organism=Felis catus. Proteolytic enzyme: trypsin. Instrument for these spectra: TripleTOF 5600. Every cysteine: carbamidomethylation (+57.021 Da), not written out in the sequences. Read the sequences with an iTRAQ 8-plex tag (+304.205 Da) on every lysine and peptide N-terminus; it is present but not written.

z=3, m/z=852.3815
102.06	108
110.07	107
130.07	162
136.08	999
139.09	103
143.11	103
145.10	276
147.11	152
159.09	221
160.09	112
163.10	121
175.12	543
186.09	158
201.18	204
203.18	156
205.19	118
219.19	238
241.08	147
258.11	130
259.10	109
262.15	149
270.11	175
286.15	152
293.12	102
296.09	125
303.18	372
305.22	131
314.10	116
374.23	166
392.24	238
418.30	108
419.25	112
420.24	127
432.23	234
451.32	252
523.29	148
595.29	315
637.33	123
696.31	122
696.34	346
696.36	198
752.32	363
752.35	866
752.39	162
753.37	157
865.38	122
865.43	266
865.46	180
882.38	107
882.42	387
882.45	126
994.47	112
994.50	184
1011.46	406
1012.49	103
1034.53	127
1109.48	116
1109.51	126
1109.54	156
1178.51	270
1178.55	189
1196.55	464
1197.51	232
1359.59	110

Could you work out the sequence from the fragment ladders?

For the precursor at m/z 852.3815 in charge state 3+, the neutral mass is 2554.123 Da.

The y ladder begins at 19.018 (water plus a proton) and is read from the C-terminus:
y1 175.12: +156.10 = R
y2 303.18: +128.06 = Q
y3 432.23: +129.05 = E
y4 595.29: +163.06 = Y
y5 696.34: +101.05 = T
y6 882.42: +186.08 = W
y7 1011.46: +129.04 = E
From the end of the y ladder to the whole peptide (MH+): 1543.67 = a gap of unknown composition

b fragments, read from the N-terminus, starting with one proton (1.007):
b1 392.24: +391.23 = S with the terminal +304.21
b2 523.29: +131.05 = M
b3 637.33: +114.04 = N
b4 752.35: +115.02 = D
b5 865.43: +113.08 = L/I
b6 994.47: +129.04 = E
b7 1109.51: +115.04 = D
b8 1196.55: +87.04 = S

Across the two ladders, b 1196.55 to the complement of y 1011.46: 348.13 = a gap of unknown composition

Sequence with mass gaps: SMNDLEDS[348.13]EWTYEQR. L = Leu or Ile.

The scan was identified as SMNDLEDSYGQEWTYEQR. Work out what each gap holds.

348.13 Da is YGQ, whose residues add up to 348.143.
The whole peptide comes to 2554.123 Da, against 2554.123 measured.

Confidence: confident
Annotated peaks: immonium E 102.06, immonium Y 136.08, immonium W 159.09, y1 175.12, internal-GQ 186.09, internal-QE 258.11, y2-NH3 286.15, internal-YE 293.12, y2 303.18, b1 392.24, y3 432.23, b2 523.29, y4 595.29, b3 637.33, y5 696.34, b4 752.35, y6-NH3 865.38, b5 865.43, y6 882.42, b6 994.47, y7 1011.46, b7 1109.51, y9-H2O 1178.51, b8-H2O 1178.55, b8 1196.55, b9 1359.59